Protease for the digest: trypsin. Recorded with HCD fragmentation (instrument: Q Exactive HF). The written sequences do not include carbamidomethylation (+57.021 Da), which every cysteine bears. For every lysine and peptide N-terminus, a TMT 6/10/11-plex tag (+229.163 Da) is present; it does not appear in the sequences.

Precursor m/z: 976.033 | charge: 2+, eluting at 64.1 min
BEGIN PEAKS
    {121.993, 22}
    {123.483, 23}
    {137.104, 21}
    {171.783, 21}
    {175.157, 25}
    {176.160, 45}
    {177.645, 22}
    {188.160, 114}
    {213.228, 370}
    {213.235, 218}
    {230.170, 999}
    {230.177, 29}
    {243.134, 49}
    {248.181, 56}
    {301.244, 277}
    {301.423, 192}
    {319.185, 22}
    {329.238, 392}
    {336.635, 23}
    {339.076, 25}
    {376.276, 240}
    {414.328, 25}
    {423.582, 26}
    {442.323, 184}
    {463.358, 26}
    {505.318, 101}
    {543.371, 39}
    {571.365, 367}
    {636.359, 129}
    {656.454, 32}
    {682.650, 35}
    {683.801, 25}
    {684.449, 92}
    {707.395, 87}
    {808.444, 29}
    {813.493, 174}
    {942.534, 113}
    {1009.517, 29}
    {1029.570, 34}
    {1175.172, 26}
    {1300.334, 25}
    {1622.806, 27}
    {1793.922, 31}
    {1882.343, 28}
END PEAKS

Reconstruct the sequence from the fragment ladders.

The neutral mass calculated from the precursor m/z 976.033 and charge 2+ is 1950.051 Da.

We read the y series from the C-terminus, starting from water plus a proton (19.018):
y1 376.276: +357.258 = K(+229.16)
y2 505.318: +129.042 = E
y3 636.359: +131.041 = M
y4 707.395: +71.036 = A
y5 808.444: +101.049 = T
y7 1009.517: +201.073 = possibly N + S (order not shown)
y ion 1622.806: +613.289 = a gap of unknown composition
Step from the final y ion to the whole peptide (MH+): 328.25 = V with the terminal +229.16

b ladder, starting at 1.007 for a proton, read from the N-terminus:
b1 329.238: +328.231 = V with the terminal +229.16
b2 442.323: +113.085 = L/I
b3 571.365: +129.042 = E
b4 684.449: +113.084 = L/I
b5 813.493: +129.044 = E
b6 942.534: +129.041 = E
b7 1029.570: +87.036 = S

Joining the ladders at b 1029.570 and y 808.444: 114.05 = N

Answer: the peptide is VLELEESNTAMEK, with calculated mass 1950.039 Da. The masses do not tell L from I, so that choice is not read from the ladders.

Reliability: secure, 99%
Peak annotations: 376.28 = y1, 505.32 = y2, 636.36 = y3, 707.40 = y4, 808.44 = y5, 1009.52 = y7, 1622.81 = y12, 329.24 = b1, 442.32 = b2, 571.37 = b3, 684.45 = b4, 813.49 = b5, 942.53 = b6, 1029.57 = b7, 301.24 = a1, 414.33 = a2, 543.37 = a3, 656.45 = a4, 243.13 = int. LE, 230.17 = whole tag